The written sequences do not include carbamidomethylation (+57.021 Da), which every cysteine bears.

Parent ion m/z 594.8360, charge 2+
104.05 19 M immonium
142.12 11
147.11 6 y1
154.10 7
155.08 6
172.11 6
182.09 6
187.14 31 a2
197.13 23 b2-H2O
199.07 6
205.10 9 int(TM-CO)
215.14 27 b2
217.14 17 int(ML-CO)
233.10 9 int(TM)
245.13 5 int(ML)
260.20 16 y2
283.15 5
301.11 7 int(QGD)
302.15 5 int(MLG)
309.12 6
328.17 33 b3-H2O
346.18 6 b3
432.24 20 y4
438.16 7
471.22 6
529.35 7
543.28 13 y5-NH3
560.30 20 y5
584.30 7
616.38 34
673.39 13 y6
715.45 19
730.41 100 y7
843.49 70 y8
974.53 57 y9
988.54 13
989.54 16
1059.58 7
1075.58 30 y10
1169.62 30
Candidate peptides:
  ITMLGIQGDLK (firm)
PTMs: none; Mass error: -0.8 ppm; Intensity explained: 73%; Cleavages seen: 9 of 10; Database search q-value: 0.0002

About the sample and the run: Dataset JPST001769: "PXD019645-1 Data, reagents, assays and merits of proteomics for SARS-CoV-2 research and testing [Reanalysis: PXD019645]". The peptides result from digestion with trypsin. MS/MS acquired on Orbitrap Fusion Lumos.